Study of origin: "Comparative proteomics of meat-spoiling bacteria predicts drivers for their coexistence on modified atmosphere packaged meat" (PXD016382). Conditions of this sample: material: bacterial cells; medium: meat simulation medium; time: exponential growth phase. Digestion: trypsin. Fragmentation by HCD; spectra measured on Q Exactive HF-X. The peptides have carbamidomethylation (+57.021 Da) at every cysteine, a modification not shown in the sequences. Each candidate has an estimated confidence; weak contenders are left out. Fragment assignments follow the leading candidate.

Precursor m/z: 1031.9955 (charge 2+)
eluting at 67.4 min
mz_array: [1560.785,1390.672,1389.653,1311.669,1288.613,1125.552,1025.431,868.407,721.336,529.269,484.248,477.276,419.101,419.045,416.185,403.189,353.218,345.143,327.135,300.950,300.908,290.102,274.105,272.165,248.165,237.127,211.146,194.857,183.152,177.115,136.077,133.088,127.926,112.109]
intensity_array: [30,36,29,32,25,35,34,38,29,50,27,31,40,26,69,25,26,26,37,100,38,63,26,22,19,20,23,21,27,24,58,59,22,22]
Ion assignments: y2 (248.17); y4 (477.28); y6 (721.34); y7 (868.41); y10 (1125.55); b3 (290.10); b4 (403.19); b5-H2O (484.25)
Peptide candidates:
1) SSDIVGMTFGSLFDETQTK [fairly high]
Modifications: none; Chemical formula: C89H139N21O33S; Calculated monoisotopic mass: 2061.9565 Da; Mass error: +9.7 ppm; Matched intensity: 22%; Cleavages seen: 7 of 18; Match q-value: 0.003; Protein match: Glyceraldehyde-3-phosphate dehydrogenase (gap, A0A2R7ZY66); Residues: 279-297; Protein's organism: Carnobacterium divergens; Observed mass: 2061.976 Da; Stretches of unproven order: S1-D3, V5-F9, G10-L12, D14-E15, T16-Q17, T18-K19